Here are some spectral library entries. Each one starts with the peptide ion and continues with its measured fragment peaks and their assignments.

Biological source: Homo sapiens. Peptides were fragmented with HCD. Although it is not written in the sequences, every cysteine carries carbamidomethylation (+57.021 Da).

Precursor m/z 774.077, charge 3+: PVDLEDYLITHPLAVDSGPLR
101.07 184;
102.06 123 imm. E;
104.05 116;
110.07 457 imm. H;
116.07 357;
120.08 721;
129.10 496;
130.09 177;
136.08 533 imm. Y;
143.12 101 int. AV-CO;
147.11 289;
157.13 102 int. LA-CO;
159.09 201;
169.13 1000 a2;
171.11 113 int. AV;
173.13 161;
175.12 304 y1;
183.15 195 int. PL-CO;
185.13 84 int. LA;
185.17 121;
197.13 347 b2;
199.18 118;
200.14 125;
201.09 93;
201.12 344 int. DL-CO;
211.14 135 int. PL;
213.07 170;
213.09 95;
215.14 156 int. IT;
227.10 146;
228.13 116;
229.12 186 int. DL;
238.12 90;
242.15 100;
243.13 113 int. LE;
244.17 117;
312.16 514 b3;
397.24 97 a4;
425.24 108 b4;
455.23 115;
460.20 123;
512.79 148 y10 2+;
517.31 97;
529.31 345 y5;
627.31 103 y6-NH3;
636.25 89;
645.87 133;
669.31 90 b6;
812.47 202;
814.44 147 y8;
826.97 107;
830.48 261;
883.98 122 y16 2+;
884.49 160;
945.46 93 b8;
948.50 146 y17 2+;
959.54 107;
1005.55 123;
1024.58 929 y10;
1062.56 443 y19 2+;
1112.10 111 y20 2+;
1112.59 189 y20 2+ isotope;
1161.64 168 y11;
1262.69 266 y12
Confidence: confident

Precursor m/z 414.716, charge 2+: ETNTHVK
110.07 375 imm. H;
129.10 544 y1-H2O;
130.09 594 y1-NH3;
140.07 952;
147.11 675 y1;
167.08 135;
168.07 48;
171.08 49;
185.09 444;
195.08 218;
203.10 140 a2;
204.08 56;
209.14 178 int. HV-CO;
213.09 234 b2-H2O;
216.10 49 int. TN;
228.17 64 y2-H2O;
237.14 467 int. HV;
239.12 292 int. TH;
244.13 147;
246.18 446 y2;
264.10 47;
283.11 133;
291.16 88 y5-NH3 2+;
299.67 48 y5 2+;
309.12 173;
320.17 52 int. THV-H2O;
326.97 157;
327.13 58 b3-H2O;
335.15 56 int. NTH-H2O;
336.13 64;
338.18 295 int. THV;
341.19 48 y6-H2O 2+;
344.98 1000;
350.19 50 y6 2+;
353.16 196 int. NTH;
365.23 73 y3-H2O;
366.18 54;
383.24 420 y3;
388.19 81;
396.71 205;
397.20 85;
405.71 331 parent-H2O 2+;
428.18 61 b4-H2O;
435.20 140;
452.23 158 int. NTHV;
484.29 539 y4;
493.22 49;
511.22 48;
519.23 190;
520.22 176;
537.24 301;
538.23 48;
547.23 189;
548.22 63;
563.30 53;
565.24 360 b5-H2O;
566.23 64;
580.32 81 y5-H2O;
581.31 256 y5-NH3;
598.33 390 y5;
599.33 74;
664.30 53 b6-H2O;
682.32 70 b6;
699.38 83 y6
Confidence: confident

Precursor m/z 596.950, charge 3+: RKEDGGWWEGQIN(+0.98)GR
110.07 17;
120.08 18;
129.10 48;
130.06 320;
132.08 59;
159.09 586 imm. W;
170.06 101;
175.12 43 y1;
186.09 46 int. GQ;
187.09 66;
200.14 33;
216.10 17;
232.14 464 y2;
288.13 17 int. WE-CO;
297.12 54;
299.10 56;
316.13 53 int. WE;
335.67 42;
347.17 163 y3;
392.20 30;
392.69 35;
393.20 38;
401.20 319;
406.19 45 b7-H2O 2+;
414.25 27 b3;
415.20 88 b7 2+;
428.71 55;
460.25 158 y4;
463.21 35;
471.73 17;
472.22 70 y8-NH3 2+;
485.73 70;
493.22 27;
494.24 368;
508.24 129 b8 2+;
529.27 134 b4;
558.76 40;
572.76 83 b9 2+;
586.29 26 b5;
588.31 116 y5;
591.61 25;
601.27 28 b10 2+;
609.79 32;
628.30 74 y6-NH3;
643.31 165 b6;
645.33 1000 y6;
665.30 40 b11 2+;
756.36 141 y7-H2O;
757.35 53 y7-NH3;
758.36 16;
774.37 599 y7;
784.37 37;
801.40 248 a7;
811.38 17 b7-H2O;
821.39 17;
829.39 456 b7;
842.41 31;
843.43 18;
886.41 45;
958.43 80;
960.45 244 y8;
987.48 48 a8;
1015.46 151 b8;
1144.52 40
Confidence: confident

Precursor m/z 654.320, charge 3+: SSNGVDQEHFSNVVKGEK
110.07 154 imm. H;
129.07 372;
129.10 558 y1-H2O;
130.09 133 y1-NH3;
147.08 475 a2;
147.11 232 y1;
172.07 154 int. NG;
175.07 337 b2;
185.13 144;
201.12 152;
202.08 127 int. SN;
226.12 185;
228.17 65 int. VK;
229.12 143;
240.14 64;
241.10 62;
244.09 150 int. DQ;
249.10 68;
258.15 137 y2-H2O;
271.14 179 int. NGV;
276.16 105 y2;
285.13 95 int. HF;
286.14 122;
295.14 205;
301.15 111 int. SNV;
313.15 218;
315.17 222 y3-H2O;
323.14 64;
333.18 1000 y3;
346.14 162 b4;
382.17 68;
400.19 168 int. GVDQ;
443.26 147 y4-H2O;
461.27 438 y4;
510.20 146 int. DQEH;
560.34 399 y5;
572.81 223 y10 2+;
657.26 115;
683.85 111;
684.35 142;
692.36 64 y12-H2O 2+;
692.85 310 y12-NH3 2+;
701.36 180 y12 2+;
749.87 134 y13-H2O 2+;
750.37 178 y13-NH3 2+;
758.88 730 y13 2+;
773.46 205 y7;
808.41 160 y14 2+;
828.42 136 y15-NH3 2+;
836.93 516 y15 2+;
860.49 579 y8;
876.93 101;
885.43 213 y16-NH3 2+;
893.95 312 y16 2+;
920.46 60;
928.95 111 y17-NH3 2+;
929.44 65;
957.41 127;
1007.56 535 y9;
1014.43 64;
1056.48 196;
1114.51 63;
1144.61 380 y10;
1212.58 108
Confidence: confident

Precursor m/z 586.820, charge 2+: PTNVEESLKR
110.07 68;
120.08 307;
129.10 197;
130.09 76;
136.08 294;
147.11 74;
158.09 56 y1-NH3;
169.10 32;
169.13 583;
171.11 336 a2;
175.12 648 y1;
181.10 159 b2-H2O;
186.13 96;
197.13 216;
199.11 218 b2;
199.18 446;
201.13 60 int. SL;
212.10 54;
216.10 155 int. TN;
217.10 71;
219.15 30;
226.08 58;
227.18 93;
229.12 30 int. VE;
251.15 91;
258.15 29;
263.10 64;
284.13 47;
286.19 63 y2-NH3;
295.14 254 b3-H2O;
303.21 113 y2;
309.16 68;
313.15 277 b3;
372.21 57;
383.28 69;
384.23 198 a4;
398.22 157;
412.22 73 b4;
416.30 95 y3;
434.23 74;
441.16 60;
487.77 73 y8 2+;
503.33 490 y4;
513.15 49;
521.27 44;
538.30 89 y9 2+;
547.31 131;
614.37 181 y5-H2O;
615.36 30;
632.38 634 y5;
743.42 305;
761.42 1000 y6;
771.40 30;
860.49 457 y7;
957.51 228 y8-NH3;
974.53 717 y8;
976.52 58;
1057.58 67 y9-H2O;
1058.56 66 y9-NH3;
1068.54 52;
1075.58 457 y9;
1085.56 70;
1086.56 132;
1172.63 30 parent
Confidence: confident